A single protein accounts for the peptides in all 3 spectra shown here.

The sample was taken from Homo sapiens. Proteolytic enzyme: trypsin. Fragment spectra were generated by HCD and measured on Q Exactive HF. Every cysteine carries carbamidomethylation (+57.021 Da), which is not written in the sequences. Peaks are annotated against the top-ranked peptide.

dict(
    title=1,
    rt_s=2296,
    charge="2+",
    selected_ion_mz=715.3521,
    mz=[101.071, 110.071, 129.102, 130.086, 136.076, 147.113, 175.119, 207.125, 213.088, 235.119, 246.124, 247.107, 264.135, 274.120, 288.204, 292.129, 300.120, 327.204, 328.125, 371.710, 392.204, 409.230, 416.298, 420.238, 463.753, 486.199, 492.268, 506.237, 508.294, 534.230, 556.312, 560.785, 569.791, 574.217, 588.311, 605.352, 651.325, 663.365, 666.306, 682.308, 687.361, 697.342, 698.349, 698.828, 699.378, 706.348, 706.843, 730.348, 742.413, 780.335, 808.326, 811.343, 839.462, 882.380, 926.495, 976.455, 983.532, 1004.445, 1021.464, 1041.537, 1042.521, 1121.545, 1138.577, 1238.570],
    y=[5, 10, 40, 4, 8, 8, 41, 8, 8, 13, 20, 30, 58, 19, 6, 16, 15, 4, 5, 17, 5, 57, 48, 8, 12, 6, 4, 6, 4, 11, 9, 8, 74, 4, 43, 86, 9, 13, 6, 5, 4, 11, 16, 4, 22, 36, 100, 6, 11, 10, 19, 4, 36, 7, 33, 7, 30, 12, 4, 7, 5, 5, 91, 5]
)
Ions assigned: p-NH3²⁺ = 706.843, y10 = 1138.577, y5 = 605.352, y10²⁺ = 569.791, a2 = 264.135, y3 = 409.230, y1 = 175.119, y7 = 839.462, p-H2O²⁺ = 706.348, y8 = 926.495, b2-H2O = 274.120, b7-NH3 = 808.326, y6²⁺ = 371.710, b2 = 292.129, internal-PDS = 300.120, internal-PH = 235.119, y8²⁺ = 463.753, b9-NH3 = 1004.445, y6 = 742.413, internal-PDSPH = 534.230, imm(H) = 110.071, y11²⁺ = 651.325, internal-PD = 213.088, imm(Y) = 136.076, y7²⁺ = 420.238, internal-PH-CO = 207.125, y10-H2O²⁺ = 560.785, b4-H2O = 486.199, y3-NH3 = 392.204, y10-NH3 = 1121.545, a1 = 101.071, b11-NH3 = 1238.570, y4 = 508.294, b9 = 1021.464, b5-NH3 = 574.217
Sequences that fit:
1) QYPDSPHPVPHR | 99%

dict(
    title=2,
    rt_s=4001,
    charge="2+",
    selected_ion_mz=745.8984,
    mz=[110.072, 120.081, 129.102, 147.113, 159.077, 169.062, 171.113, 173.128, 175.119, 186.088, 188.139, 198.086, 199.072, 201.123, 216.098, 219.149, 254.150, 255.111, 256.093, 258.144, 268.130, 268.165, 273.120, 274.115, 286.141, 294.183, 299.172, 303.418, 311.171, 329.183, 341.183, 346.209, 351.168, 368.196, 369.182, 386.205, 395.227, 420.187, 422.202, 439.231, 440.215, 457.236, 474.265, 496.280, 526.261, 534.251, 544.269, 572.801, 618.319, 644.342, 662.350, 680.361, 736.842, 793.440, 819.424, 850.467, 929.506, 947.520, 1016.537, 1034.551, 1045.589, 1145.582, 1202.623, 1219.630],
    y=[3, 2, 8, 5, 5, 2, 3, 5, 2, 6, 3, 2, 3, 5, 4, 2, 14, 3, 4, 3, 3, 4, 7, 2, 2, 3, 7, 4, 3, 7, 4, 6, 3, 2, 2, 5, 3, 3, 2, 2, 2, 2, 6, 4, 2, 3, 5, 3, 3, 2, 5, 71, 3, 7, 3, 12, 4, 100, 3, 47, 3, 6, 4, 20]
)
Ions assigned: y9 = 947.520, y6 = 680.361, y10 = 1034.551, y12 = 1219.630, b3-H2O = 254.150, y8 = 850.467, y1-H2O = 129.102, y7 = 793.440, internal-GQS = 273.120, internal-IGQ = 299.172, b4 = 329.183, y9²⁺ = 474.265, internal-GQ = 186.088, y11-NH3 = 1145.582, y6-H2O = 662.350, internal-SIGQ = 386.205, internal-SI = 201.123, b6 = 544.269, internal-SI-CO = 173.128, y1 = 147.113, b2 = 159.077, internal-QS = 216.098, y9-H2O = 929.506, y12-NH3 = 1202.623, y4 = 496.280, internal-PGL = 268.165, y10-H2O = 1016.537, y2 = 294.183, internal-SIG = 258.144, b4-H2O = 311.171, y3 = 395.227, internal-IG = 171.113, internal-GQS-H2O = 255.111, internal-PST-H2O = 268.130, y11-H2O²⁺ = 572.801, imm(F) = 120.081, b6-H2O = 526.261, b5-H2O = 439.231, b5 = 457.236, internal-PST = 286.141, b5-NH3 = 440.215, internal-QS-H2O = 198.086
Sequences that fit:
1) ASIGQSPGLPSTTFK | 99%

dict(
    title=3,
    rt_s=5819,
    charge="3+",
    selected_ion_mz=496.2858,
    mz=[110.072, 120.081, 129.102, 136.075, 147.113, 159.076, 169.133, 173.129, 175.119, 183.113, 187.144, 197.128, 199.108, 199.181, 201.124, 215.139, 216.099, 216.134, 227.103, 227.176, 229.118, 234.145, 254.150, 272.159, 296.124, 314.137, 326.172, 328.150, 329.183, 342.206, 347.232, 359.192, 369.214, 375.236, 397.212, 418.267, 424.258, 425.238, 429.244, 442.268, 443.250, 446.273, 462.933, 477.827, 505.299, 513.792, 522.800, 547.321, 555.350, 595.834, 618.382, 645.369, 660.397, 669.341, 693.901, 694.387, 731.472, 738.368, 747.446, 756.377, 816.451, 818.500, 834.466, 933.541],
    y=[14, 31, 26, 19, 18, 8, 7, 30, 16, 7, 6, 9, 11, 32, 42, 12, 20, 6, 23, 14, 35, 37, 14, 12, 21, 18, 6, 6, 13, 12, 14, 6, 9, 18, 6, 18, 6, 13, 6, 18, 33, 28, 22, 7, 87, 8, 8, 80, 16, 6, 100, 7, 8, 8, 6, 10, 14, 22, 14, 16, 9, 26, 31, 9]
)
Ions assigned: y6 = 618.382, y5 = 505.299, a2 = 201.124, y2 = 234.145, b2 = 229.118, b4 = 443.250, internal-IL-CO = 199.181, y1-H2O = 129.102, y8 = 818.500, internal-PE = 227.103, b7-H2O = 738.368, internal-PES-H2O = 296.124, y4 = 418.267, internal-PES = 314.137, y1 = 147.113, b7 = 756.377, internal-IL = 227.176, y3 = 347.232, y7 = 731.472, internal-LSA-H2O = 254.150, b4-H2O = 425.238, b3 = 342.206, internal-LSA = 272.159, internal-IT = 215.139, internal-TP = 199.108, y13²⁺ = 694.387, internal-IT-H2O = 197.128, internal-SA = 159.076, y10-H2O²⁺ = 513.792, y10²⁺ = 522.800, b6 = 669.341, internal-IT-CO = 187.144, internal-SALS = 359.192, internal-TPE = 328.150, y2-H2O = 216.134
Sequences that fit:
1) VEITPESILSALSK | 99%

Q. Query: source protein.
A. Regulation of nuclear pre-mRNA domain-containing protein 2 (RPRD2, Q5VT52).

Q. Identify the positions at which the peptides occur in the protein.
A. VEITPESILSALSK (514-527), ASIGQSPGLPSTTFK (609-623), QYPDSPHPVPHR (961-972).

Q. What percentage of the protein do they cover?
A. The sequence coverage is 41 of 1461 residues, equal to 3%.